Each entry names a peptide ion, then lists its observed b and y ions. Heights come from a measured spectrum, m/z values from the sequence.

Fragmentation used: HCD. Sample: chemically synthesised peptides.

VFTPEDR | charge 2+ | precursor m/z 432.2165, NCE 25
175.119 (8) (y1)
247.144 (45) (b2)
258.624 (18) (y4^2)
290.146 (9) (y2)
309.148 (17) (y5^2)
348.192 (13) (b3)
419.188 (5) (y3)
516.241 (82) (y4)
617.289 (100) (y5)
764.357 (24) (y6)

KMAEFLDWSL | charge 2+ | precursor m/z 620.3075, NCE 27
132.102 (47) (y1)
219.134 (100) (y2)
260.143 (3) (b2)
331.180 (6) (b3)
360.691 (1) (b6^2)
405.213 (13) (y3)
418.205 (3) (b7^2)
460.222 (16) (b4)
511.244 (9) (b8^2)
520.240 (5) (y4)
554.760 (13) (b9^2)
607.291 (19) (b5)
633.324 (4) (y5)
720.375 (42) (b6)
780.393 (4) (y6)
835.402 (95) (b7)
909.435 (2) (y7)
980.472 (14) (y8)
1021.481 (96) (b8)
1108.513 (58) (b9)

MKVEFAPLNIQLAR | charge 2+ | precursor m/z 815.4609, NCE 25
175.119 (3) (y1)
246.156 (2) (y2)
260.143 (25) (b2)
359.211 (21) (b3)
359.240 (2) (y3)
462.785 (2) (y8^2)
487.299 (4) (y4)
488.254 (13) (b4)
600.383 (2) (y5)
635.322 (15) (b5)
685.893 (1) (y12^2)
706.359 (41) (b6)
714.426 (4) (y6)
749.941 (11) (y13^2)
827.510 (2) (y7)
916.496 (2) (b8)
924.562 (100) (y8)
995.600 (40) (y9)
1030.539 (1) (b9)
1142.668 (34) (y10)
1271.711 (33) (y11)
1370.779 (31) (y12)

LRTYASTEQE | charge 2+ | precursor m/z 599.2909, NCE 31
148.060 (38) (y1)
270.192 (7) (b2)
276.119 (33) (y2)
303.174 (3) (b5^2)
371.240 (3) (b3)
405.162 (2) (y3)
461.735 (3) (b8^2)
506.209 (3) (y4)
525.764 (3) (b9^2)
534.303 (12) (b4)
605.341 (42) (b5)
692.373 (35) (b6)
793.420 (52) (b7)
922.463 (100) (b8)
1050.521 (26) (b9)

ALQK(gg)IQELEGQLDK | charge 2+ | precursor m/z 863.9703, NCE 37
147.113 (32) (y1)
185.128 (32) (b2)
262.140 (63) (y2)
313.187 (29) (b3)
375.224 (52) (y3)
503.282 (15) (y4)
555.325 (22) (b4)
560.304 (100) (y5)
668.409 (9) (b5)
689.346 (52) (y6)
796.468 (2) (b6)
802.430 (50) (y7)
925.510 (3) (b7)
931.473 (39) (y8)
1059.532 (45) (y9)
1172.616 (51) (y10)
1414.754 (12) (y11)

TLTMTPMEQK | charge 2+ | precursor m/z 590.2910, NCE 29
147.113 (14) (y1)
215.139 (51) (b2)
275.171 (5) (y2)
316.187 (18) (b3)
404.214 (3) (y3)
447.227 (3) (b4)
535.254 (4) (y4)
632.307 (66) (y5)
733.355 (44) (y6)
864.395 (30) (y7)
965.443 (100) (y8)

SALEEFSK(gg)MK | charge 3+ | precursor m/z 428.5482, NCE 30
147.113 (30) (y1)
159.076 (73) (b2)
272.160 (25) (b3)
278.153 (49) (y2)
401.203 (18) (b4)
520.291 (49) (y3)
530.246 (12) (b5)
607.323 (100) (y4)
754.392 (63) (y5)
883.434 (67) (y6)
1012.477 (30) (y7)

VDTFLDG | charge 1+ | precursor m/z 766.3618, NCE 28
215.103 (20) (b2)
304.150 (28) (y3)
316.150 (100) (b3)
451.219 (25) (y4)
463.219 (72) (b4)
552.266 (17) (y5)
576.303 (92) (b5)
691.330 (56) (b6)

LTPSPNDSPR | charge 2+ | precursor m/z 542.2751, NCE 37
175.119 (3) (y1)
215.139 (16) (b2)
272.172 (6) (y2)
343.167 (88) (y6^2)
359.204 (33) (y3)
386.683 (14) (y7^2)
435.209 (17) (y8^2)
474.231 (11) (y4)
485.733 (3) (y9^2)
588.274 (21) (y5)
685.326 (100) (y6)
772.358 (34) (y7)
869.411 (69) (y8)

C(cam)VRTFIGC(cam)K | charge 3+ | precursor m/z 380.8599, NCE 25
147.113 (19) (y1)
182.586 (1) (y3^2)
208.607 (4) (b3^2)
239.128 (8) (y4^2)
259.131 (7) (b4^2)
260.106 (2) (b2)
307.143 (13) (y2)
332.665 (6) (b5^2)
364.165 (100) (y3)
416.207 (6) (b3)
441.237 (40) (y7^2)
477.249 (48) (y4)
490.771 (38) (y8^2)
517.255 (20) (b4)
624.317 (5) (y5)
664.324 (47) (b5)
725.365 (2) (y6)
777.408 (2) (b6)
834.429 (3) (b7)